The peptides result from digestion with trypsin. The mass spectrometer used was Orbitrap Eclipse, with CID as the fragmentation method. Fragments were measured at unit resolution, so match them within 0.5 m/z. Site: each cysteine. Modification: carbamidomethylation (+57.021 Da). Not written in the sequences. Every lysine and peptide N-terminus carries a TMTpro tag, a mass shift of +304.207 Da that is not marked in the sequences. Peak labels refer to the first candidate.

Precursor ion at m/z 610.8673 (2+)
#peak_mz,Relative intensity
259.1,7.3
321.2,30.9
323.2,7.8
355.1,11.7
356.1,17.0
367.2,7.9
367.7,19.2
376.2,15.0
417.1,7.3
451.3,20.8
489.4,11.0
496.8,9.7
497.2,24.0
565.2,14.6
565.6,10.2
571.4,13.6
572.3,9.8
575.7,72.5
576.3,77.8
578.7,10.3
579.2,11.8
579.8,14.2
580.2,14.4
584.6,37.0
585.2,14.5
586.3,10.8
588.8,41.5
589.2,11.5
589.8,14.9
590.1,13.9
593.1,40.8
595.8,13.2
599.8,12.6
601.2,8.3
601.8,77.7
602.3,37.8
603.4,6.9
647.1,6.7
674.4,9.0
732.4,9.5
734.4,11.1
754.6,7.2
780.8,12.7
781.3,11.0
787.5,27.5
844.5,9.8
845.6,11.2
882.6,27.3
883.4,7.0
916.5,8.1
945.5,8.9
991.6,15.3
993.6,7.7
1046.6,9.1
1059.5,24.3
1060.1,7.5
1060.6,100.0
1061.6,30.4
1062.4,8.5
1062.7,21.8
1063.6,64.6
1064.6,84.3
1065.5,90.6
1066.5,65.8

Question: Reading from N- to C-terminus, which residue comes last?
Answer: It is arginine (R).

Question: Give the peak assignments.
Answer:
mz,ion
259.1,y2-NH3
376.2,b1
417.1,y4-NH3
489.4,b2
601.8,precursor-H2O++
674.4,b4
732.4,y7
787.5,b5
844.5,b6
845.6,y8
945.5,b7
1046.6,b8

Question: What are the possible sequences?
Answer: AINALGTTR (high)

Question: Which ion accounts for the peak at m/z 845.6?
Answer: The ion at m/z 845.6 is y8, corresponding to the last 8 residues (INALGTTR), charge 1+.